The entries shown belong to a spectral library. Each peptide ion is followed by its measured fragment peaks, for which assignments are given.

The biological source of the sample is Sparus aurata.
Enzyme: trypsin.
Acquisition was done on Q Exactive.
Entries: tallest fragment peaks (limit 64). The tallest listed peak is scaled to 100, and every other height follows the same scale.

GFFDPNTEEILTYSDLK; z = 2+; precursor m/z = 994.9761
147.112 (36) = y1, 156.430 (21),
167.081 (24), 169.170 (19),
177.102 (100) = a2, 191.180 (18),
196.441 (18), 205.097 (36) = b2,
211.241 (18), 212.102 (54) = PN internal,
260.197 (38) = y2, 265.173 (22),
281.575 (20), 311.456 (19),
313.150 (22) = PNT internal, 375.225 (24) = y3,
424.183 (22), 462.254 (54) = y4,
525.566 (22), 558.187 (19),
625.316 (33) = y5, 661.701 (21),
726.365 (60) = y6, 761.889 (46) = y13²⁺,
769.768 (22), 839.449 (68) = y7,
952.529 (46) = y8, 963.529 (26),
1042.564 (22), 1044.842 (29),
1081.574 (81) = y9, 1121.154 (22),
1311.675 (51) = y11, 1319.707 (23),
1409.681 (25), 1522.758 (80) = y13
Confidence: 99%